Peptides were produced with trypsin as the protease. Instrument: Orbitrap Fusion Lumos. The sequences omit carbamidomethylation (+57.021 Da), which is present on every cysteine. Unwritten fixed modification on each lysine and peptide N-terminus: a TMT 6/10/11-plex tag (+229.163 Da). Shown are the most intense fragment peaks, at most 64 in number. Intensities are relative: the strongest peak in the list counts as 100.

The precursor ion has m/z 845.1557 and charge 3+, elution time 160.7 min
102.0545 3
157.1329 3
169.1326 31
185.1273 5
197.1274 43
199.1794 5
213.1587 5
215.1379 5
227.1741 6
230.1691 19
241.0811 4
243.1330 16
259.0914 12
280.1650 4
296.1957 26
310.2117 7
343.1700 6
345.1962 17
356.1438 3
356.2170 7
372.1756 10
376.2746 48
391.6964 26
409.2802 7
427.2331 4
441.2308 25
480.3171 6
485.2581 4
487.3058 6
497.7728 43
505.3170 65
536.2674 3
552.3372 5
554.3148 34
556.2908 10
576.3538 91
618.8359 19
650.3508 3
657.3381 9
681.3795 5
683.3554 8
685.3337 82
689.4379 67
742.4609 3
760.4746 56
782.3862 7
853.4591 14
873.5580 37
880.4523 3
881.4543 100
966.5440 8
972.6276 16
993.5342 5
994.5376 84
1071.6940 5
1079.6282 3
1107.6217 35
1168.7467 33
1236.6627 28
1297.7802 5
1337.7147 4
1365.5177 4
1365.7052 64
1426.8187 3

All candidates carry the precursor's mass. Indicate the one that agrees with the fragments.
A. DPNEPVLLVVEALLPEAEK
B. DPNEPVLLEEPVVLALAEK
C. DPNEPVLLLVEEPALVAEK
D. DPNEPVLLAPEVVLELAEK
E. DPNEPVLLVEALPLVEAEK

Which one? B, DPNEPVLLEEPVVLALAEK.

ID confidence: very high
Ion assignments: 881.4543 = b_6 | 576.3538 = y_3 | 994.5376 = b_7 | 685.3337 = b_4 | 689.4379 = y_4 | 505.3170 = y_2 | 1365.7052 = b_10 | 760.4746 = y_5 | 376.2746 = y_1 | 197.1274 = PV internal | 873.5580 = y_6 | 1107.6217 = b_8 | 1168.7467 = y_9 | 169.1326 = PV-CO internal | 1236.6627 = b_9 | 296.1957 = PVV internal | 230.1691 = intact tag | 345.1962 = b_1 | 972.6276 = y_7 | 243.1330 = LE internal | 853.4591 = a_6 | 259.0914 = EE internal | 372.1756 = LEE internal | 556.2908 = b_3 | 657.3381 = a_4 | 966.5440 = a_7 | 782.3862 = b_5 | 310.2117 = PVL internal | 409.2802 = PVVL internal | 356.2170 = LLE internal | 227.1741 = LL internal | 487.3058 = y_2-H2O | 480.3171 = PVVLA internal | 681.3795 = PVLLEE internal | 1297.7802 = y_10 | 552.3372 = PVLLE internal | 1071.6940 = y_8 | 215.1379 = LE-CO internal | 213.1587 = VL internal | 199.1794 = LL-CO internal | 185.1273 = LA internal | 1337.7147 = a_10 | 241.0811 = EE-H2O internal | 280.1650 = y_3-NH3 2+ | 485.2581 = LLEE internal | 1426.8187 = y_11 | 1079.6282 = a_8 | 742.4609 = y_5-H2O | 102.0545 = E immonium | 356.1438 = EEP internal | 650.3508 = PNEPVL internal | 157.1329 = LA-CO internal